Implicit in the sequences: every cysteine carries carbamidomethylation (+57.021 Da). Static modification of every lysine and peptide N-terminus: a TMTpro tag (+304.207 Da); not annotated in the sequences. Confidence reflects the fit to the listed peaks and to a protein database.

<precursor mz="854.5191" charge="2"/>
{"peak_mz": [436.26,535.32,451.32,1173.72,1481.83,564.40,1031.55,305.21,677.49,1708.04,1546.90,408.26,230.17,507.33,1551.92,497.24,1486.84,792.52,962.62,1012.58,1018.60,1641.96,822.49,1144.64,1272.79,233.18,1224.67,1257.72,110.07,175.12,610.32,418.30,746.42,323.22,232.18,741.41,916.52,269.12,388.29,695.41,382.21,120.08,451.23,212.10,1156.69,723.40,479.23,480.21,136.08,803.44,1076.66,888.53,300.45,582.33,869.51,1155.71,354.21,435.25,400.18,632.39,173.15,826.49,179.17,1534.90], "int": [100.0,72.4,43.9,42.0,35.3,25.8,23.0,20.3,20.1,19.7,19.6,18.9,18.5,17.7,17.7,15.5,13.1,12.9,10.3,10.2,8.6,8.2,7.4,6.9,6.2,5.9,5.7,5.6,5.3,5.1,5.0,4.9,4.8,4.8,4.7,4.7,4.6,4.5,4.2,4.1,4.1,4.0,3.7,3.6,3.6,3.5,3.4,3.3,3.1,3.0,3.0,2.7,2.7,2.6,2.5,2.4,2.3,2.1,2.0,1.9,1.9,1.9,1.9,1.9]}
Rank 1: MVPNGLDILK
Chance of being right: 0.99
Elemental formula: C65[13C]14H136N14[15N]4O20S | Calculated mass: 1707.0250 Da | Share of listed intensity explained: 69% | Bonds covered: 9 of 9 | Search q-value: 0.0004 | Precursor neutral mass: 1707.024 Da | Stretches of unproven order: none
Marked peaks:
| m/z | ion |
|---|---|
| 212.10 | internal PN |
| 269.12 | internal PNG |
| 305.21 | whole tag |
| 382.21 | internal PNGL |
| 400.18 | internal NGLD |
| 408.26 | a1 |
| 436.26 | b1 |
| 451.32 | y1 |
| 497.24 | internal PNGLD |
| 507.33 | a2 |
| 535.32 | b2 |
| 564.40 | y2 |
| 610.32 | internal PNGLDI |
| 677.49 | y3 |
| 746.42 | b4 |
| 792.52 | y4 |
| 803.44 | b5 |
| 888.53 | a6 |
| 916.52 | b6 |
| 962.62 | y6 |
| 1031.55 | b7 |
| 1076.66 | y7 |
| 1144.64 | b8 |
| 1155.71 | y8-H2O |
| 1156.69 | y8-NH3 |
| 1173.72 | y8 |
| 1257.72 | b9 |
| 1272.79 | y9 |
| 1708.04 | precursor |

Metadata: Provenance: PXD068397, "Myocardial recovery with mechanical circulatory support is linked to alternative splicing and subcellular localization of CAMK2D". The sample material stems from Homo sapiens. Digestion: trypsin. Acquired on Q Exactive HF-X. Multiply charged fragments may be listed at their singly charged m/z, since the data were charge-deconvoluted.